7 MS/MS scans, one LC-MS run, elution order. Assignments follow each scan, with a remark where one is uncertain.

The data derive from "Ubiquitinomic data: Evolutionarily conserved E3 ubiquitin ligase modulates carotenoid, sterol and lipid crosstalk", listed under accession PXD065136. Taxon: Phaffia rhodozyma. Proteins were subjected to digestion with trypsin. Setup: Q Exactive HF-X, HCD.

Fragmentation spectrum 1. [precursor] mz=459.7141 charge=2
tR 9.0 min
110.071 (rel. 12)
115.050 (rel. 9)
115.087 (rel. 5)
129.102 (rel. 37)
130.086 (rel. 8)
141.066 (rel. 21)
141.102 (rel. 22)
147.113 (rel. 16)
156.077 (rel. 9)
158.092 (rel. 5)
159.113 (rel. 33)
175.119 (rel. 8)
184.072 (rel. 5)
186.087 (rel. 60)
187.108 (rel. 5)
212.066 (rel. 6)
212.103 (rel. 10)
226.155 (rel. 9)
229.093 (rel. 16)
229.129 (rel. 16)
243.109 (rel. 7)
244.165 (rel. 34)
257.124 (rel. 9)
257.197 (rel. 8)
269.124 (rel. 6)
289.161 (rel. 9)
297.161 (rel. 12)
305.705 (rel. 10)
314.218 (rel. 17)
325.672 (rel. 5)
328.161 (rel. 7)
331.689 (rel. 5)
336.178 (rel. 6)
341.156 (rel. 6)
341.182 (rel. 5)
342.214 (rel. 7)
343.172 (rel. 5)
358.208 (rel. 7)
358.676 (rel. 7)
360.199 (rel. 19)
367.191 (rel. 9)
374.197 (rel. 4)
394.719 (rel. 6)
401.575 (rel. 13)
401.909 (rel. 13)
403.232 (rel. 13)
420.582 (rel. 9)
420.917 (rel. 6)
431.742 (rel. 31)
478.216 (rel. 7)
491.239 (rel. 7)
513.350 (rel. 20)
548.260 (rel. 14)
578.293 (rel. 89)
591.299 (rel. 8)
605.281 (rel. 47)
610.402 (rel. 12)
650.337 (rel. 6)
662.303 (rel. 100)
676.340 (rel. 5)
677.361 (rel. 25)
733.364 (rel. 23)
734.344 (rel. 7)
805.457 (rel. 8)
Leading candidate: GGAAGGGMAGGR, near certain
Peak assignments: y8 at 662.303; b3 at 186.087; y7 at 605.281; y4 at 360.199; a4 at 229.129; y6 at 548.260; y3 at 289.161; b4 at 257.124; b2 at 115.050; y1 at 175.119; int AGGG at 243.109; y5 at 491.239; a3 at 158.092; y4-NH3 at 343.172

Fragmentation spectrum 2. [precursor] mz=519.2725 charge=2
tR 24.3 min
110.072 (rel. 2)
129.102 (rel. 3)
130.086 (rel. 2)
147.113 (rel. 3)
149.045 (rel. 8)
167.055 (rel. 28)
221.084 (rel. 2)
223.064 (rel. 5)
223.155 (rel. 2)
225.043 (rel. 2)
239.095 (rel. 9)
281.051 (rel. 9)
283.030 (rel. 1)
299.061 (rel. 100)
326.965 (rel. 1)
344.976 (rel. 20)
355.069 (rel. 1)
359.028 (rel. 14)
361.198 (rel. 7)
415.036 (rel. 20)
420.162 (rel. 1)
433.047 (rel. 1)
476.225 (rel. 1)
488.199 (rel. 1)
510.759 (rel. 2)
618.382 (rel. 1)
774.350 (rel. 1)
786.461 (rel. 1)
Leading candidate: (-17.03)-QNGHATLSVK, toss-up
Peak assignments: y1 at 147.113; y1-H2O at 129.102; imm(H) at 110.072; y1-NH3 at 130.086; prec-NH3(2+) at 510.759; y6 at 618.382; b4 at 420.162; b8-H2O at 774.350

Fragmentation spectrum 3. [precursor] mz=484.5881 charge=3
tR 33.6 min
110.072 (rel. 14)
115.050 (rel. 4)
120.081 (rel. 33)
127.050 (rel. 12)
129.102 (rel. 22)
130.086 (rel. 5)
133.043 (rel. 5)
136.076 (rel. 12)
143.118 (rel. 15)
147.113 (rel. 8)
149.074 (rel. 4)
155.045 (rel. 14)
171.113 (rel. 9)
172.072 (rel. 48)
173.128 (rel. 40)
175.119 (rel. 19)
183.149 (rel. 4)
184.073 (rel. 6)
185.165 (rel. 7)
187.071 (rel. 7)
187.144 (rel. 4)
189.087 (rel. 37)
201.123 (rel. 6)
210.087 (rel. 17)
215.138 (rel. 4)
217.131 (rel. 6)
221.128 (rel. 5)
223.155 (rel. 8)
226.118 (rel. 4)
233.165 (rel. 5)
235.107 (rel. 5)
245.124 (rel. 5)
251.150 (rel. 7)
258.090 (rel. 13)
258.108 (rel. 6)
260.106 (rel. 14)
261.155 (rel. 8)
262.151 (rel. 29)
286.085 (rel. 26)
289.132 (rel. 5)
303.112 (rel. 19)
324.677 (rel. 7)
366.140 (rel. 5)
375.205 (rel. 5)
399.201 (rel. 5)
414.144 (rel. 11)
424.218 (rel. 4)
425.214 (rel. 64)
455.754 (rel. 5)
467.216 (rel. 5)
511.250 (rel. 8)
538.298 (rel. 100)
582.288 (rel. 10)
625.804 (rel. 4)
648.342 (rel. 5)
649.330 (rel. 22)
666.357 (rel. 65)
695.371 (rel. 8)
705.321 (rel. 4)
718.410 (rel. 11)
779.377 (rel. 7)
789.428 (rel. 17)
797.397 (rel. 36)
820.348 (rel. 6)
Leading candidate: VAGEASK(+114.04)LASYNK, very likely
Peak assignments: y1-H2O at 129.102; a2 at 143.118; imm(Y) at 136.076; y5 at 582.288; b2 at 171.113; y6 at 695.371; y4 at 511.250; y1 at 147.113; y2 at 261.155; y1-NH3 at 130.086; y3 at 424.218
Likely also present: GNMQLYSR, charge 2, m/z 484.73; its peaks: b2 at 172.072; y1 at 175.119; y2 at 262.151; b3 at 303.112; y3 at 425.214; y4 at 538.298; y5 at 666.357; y6 at 797.397

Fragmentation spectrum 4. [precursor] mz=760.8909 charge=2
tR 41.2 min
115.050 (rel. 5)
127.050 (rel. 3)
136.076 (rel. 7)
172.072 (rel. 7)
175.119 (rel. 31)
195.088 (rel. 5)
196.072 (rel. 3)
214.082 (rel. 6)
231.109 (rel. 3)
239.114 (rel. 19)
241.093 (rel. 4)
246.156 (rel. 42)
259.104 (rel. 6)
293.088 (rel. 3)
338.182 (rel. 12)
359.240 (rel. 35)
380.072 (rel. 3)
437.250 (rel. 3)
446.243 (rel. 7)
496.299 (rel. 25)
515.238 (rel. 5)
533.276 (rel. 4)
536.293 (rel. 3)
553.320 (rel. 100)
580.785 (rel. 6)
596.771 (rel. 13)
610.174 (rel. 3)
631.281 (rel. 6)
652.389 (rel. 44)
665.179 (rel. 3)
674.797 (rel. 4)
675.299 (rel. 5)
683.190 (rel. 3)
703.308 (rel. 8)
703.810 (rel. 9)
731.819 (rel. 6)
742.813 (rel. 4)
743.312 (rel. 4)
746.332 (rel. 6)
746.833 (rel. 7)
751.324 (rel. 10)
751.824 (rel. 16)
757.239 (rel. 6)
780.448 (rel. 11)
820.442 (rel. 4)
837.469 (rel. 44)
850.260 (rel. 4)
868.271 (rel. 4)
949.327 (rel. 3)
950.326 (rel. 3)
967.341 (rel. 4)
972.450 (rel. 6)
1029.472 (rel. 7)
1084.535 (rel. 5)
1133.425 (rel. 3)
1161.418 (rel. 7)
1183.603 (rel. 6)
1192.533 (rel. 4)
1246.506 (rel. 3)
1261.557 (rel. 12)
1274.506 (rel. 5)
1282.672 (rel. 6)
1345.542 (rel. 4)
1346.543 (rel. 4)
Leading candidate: THVVTTSYVSPAMK, very likely
Peak assignments: b2 at 239.114; b3 at 338.182; imm(Y) at 136.076; y4 at 446.243; y11 at 1183.603; y12 at 1282.672; y10 at 1084.535; y5 at 533.276; b4 at 437.250

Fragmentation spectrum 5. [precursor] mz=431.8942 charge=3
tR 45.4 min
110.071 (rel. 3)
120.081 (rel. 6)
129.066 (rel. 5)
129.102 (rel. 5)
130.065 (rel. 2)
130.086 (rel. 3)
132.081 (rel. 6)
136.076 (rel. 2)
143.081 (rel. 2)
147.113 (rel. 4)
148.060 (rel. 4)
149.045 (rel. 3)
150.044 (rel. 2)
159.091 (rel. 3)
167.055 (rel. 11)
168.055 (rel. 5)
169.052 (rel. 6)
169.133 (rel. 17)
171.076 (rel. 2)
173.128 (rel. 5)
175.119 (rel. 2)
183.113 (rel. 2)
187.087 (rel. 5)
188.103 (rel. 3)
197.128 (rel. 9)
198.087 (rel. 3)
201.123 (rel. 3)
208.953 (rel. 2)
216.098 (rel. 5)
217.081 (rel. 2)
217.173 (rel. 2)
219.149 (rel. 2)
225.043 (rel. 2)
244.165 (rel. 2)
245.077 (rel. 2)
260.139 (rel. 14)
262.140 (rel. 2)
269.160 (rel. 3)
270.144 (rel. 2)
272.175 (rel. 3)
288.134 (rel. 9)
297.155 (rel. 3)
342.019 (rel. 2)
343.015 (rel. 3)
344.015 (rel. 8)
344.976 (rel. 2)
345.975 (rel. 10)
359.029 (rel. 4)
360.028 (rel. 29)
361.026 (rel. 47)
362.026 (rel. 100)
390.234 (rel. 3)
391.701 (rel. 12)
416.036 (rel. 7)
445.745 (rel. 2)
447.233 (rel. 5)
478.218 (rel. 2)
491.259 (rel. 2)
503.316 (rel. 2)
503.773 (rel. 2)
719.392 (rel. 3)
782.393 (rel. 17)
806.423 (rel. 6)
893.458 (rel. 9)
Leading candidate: TWISSSEIKDK, very likely
Peak assignments: a2 at 260.139; y8 at 893.458; b2 at 288.134; y7 at 806.423; y1-H2O at 129.102; y8(2+) at 447.233; y1 at 147.113; y1-NH3 at 130.086; imm(W) at 159.091; y6 at 719.392; y3 at 390.234; y2 at 262.140; y4 at 503.316; y9(2+) at 503.773

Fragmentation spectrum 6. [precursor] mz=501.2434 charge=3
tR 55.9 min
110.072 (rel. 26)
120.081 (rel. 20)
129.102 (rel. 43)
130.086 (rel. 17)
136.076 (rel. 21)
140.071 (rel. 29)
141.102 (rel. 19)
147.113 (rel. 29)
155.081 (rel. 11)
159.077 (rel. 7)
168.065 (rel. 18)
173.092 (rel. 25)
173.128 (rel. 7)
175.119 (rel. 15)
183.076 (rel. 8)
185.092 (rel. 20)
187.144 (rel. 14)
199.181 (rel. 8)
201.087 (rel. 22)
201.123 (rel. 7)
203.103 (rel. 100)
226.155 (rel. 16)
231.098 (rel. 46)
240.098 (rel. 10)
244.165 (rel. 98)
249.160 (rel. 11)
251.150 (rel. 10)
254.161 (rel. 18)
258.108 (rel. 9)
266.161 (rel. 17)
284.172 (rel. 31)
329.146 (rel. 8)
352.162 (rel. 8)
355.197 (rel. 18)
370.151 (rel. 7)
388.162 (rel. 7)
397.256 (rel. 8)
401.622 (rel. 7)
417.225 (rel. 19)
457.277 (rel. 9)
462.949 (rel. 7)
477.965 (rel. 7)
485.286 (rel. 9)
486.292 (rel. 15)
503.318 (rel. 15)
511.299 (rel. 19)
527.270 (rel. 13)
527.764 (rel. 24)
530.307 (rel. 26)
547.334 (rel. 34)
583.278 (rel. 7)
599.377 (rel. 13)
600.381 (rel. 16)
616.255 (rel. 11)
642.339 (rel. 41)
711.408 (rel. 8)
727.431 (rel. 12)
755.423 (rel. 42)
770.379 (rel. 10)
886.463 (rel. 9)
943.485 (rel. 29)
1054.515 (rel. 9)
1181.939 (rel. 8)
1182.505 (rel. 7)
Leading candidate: TEAEQGMLMNLHK, near certain
Peak assignments: a2 at 203.103; b2 at 231.098; y1-H2O at 129.102; y6 at 755.423; y5 at 642.339; y2 at 284.172; y1 at 147.113; y8 at 943.485; imm(H) at 110.072; y9-NH3(2+) at 527.764; y4 at 511.299; y1-NH3 at 130.086; y2-H2O at 266.161; b6 at 616.255; y7 at 886.463; y9-NH3 at 1054.515; y3 at 397.256; int AEQ at 329.146

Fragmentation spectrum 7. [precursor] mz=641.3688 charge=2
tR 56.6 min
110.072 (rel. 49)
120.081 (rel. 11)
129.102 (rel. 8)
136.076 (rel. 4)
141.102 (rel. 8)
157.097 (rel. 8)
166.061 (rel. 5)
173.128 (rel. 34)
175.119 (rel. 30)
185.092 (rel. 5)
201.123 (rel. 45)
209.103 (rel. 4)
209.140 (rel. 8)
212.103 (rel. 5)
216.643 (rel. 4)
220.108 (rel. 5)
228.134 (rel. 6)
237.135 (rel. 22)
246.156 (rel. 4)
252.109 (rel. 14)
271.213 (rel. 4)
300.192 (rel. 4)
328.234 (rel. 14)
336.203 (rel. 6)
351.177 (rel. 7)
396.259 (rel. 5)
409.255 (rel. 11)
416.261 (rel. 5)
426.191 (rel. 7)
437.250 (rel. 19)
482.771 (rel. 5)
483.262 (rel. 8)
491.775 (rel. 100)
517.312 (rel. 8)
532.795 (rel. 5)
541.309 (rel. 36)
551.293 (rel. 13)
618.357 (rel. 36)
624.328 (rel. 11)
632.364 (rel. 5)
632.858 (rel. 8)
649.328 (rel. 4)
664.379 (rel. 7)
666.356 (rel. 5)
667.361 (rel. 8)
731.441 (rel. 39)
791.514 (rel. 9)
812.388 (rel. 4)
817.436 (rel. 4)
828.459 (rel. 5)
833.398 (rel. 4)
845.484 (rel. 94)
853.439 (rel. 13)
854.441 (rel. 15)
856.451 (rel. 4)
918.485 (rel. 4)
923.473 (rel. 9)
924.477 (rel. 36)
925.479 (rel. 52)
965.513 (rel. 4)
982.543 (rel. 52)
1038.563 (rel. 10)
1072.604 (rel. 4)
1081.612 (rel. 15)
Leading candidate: SIVHNLTTGLAR, near certain
Peak assignments: y9(2+) at 491.775; y8 at 845.484; y9 at 982.543; imm(H) at 110.072; b2 at 201.123; y7 at 731.441; y10(2+) at 541.309; y6 at 618.357; a2 at 173.128; y1 at 175.119; int VH at 237.135; b4 at 437.250; y10 at 1081.612; int HN at 252.109; b5 at 551.293; a4 at 409.255; y5 at 517.312; prec-NH3(2+) at 632.858; int VH-CO at 209.140; y9-NH3(2+) at 483.262; b6 at 664.379; int VHN at 351.177; int NL at 228.134; y4 at 416.261; y8-NH3 at 828.459; y9-H2O(2+) at 482.771; prec-H2O(2+) at 632.364; y10-NH3(2+) at 532.795; b3 at 300.192; y9-NH3 at 965.513; y2 at 246.156